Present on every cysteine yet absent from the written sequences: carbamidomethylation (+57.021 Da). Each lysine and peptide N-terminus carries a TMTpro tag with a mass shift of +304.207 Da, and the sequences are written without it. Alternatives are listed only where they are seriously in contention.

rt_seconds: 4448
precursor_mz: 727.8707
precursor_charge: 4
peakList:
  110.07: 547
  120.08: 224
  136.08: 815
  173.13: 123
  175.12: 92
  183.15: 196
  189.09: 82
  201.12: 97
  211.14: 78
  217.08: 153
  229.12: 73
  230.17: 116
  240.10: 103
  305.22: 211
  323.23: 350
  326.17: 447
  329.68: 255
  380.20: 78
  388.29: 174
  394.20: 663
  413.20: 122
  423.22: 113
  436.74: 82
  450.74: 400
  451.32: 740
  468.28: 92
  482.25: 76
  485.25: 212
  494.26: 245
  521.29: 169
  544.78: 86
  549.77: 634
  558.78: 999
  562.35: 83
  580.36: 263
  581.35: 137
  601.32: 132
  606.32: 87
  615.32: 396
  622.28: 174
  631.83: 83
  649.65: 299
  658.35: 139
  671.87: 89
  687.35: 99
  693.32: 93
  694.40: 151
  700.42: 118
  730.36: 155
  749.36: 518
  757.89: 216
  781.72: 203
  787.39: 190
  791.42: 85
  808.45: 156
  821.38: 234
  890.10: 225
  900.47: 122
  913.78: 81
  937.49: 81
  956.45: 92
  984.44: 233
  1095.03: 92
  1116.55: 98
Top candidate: SEHEISEIIDGLSEQENNEK
Confidence in the match: 0.99
Runners-up: none
Modified residues: only the fixed ones | Error: -2.0 ppm | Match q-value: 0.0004 | Protein match: Nuclear receptor corepressor 1 (NCOR1, O75376) | Precursor neutral mass: 2907.454 Da
Explained peaks: 110.07 H immonium, 173.13 int(IS-CO), 189.09 int(SE-CO), 201.12 int(IS), 217.08 int(SE), 229.12 int(ID), 305.22 whole tag, 329.68 b3++, 394.20 b4++, 450.74 b5++, 451.32 y1+, 485.25 b6-H2O++, 494.26 b6++, 521.29 b2+, 549.77 b7-H2O++, 558.78 b7++, 562.35 y2-H2O+, 580.36 y2+, 606.32 b8-H2O++, 615.32 b8++, 658.35 b3+, 671.87 b9++, 694.40 y3+, 757.89 b11++, 787.39 b4+, 791.42 y4-NH3+, 808.45 y4+, 900.47 b5+, 937.49 y5+, 1116.55 b7+

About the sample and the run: Taxon: Homo sapiens. Conditions of this sample: material: cells. Peptides were generated by digestion with trypsin. Peptide fragmentation: HCD.